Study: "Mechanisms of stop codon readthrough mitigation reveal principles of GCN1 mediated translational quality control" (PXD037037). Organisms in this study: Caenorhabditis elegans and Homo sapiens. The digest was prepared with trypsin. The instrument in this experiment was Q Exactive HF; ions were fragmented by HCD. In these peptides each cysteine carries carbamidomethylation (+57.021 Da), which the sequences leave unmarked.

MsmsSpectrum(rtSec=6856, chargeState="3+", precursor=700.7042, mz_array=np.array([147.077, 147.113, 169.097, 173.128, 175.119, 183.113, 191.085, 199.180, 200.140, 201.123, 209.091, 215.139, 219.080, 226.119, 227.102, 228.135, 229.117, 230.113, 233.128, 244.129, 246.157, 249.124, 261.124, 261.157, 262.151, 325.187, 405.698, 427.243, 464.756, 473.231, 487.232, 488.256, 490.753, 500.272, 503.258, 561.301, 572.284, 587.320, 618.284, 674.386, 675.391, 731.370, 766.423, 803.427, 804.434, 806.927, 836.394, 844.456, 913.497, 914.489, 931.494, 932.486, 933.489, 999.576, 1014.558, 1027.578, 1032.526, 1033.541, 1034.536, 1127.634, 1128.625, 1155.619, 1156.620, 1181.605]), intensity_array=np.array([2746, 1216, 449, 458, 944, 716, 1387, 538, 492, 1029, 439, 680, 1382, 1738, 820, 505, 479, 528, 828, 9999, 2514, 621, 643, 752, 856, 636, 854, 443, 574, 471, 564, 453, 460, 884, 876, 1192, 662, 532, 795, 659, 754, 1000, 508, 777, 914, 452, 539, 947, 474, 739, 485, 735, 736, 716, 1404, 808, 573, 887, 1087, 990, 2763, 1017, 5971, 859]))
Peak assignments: 147.113: y1, 233.128: a2, 244.129: y2-NH3, 261.124: b2, 261.157: y2, 325.187: int. PQV, 487.232: b8^2, 488.256: b4, 503.258: y4, 572.284: b10^2, 618.284: y5, 731.370: y6, 806.927: y14^2, 836.394: b7, 844.456: y7, 1014.558: y9, 1127.634: y10
Peptide: YPQVYANHLGIIIDNQNK
Posterior probability: 0.99
PTMs: none
Monoisotopic mass: 2099.0800 Da
Protein: Restriction endonuclease (CELE_F58F9.3, Q20990)
Protein positions: 276-293
Neutral mass: 2099.091 Da
Residues whose order the peaks leave open: Y1-P2, Q3-V4, Y5-N7, N15-Q16
Likely interfering peptide: SMFTQEISLDAR, 2+, precursor 699.34. Ions: 175.119: y1, 219.080: b2, 246.157: y2, 561.301: y5, 674.386: y6, 803.427: y7, 1032.526: y9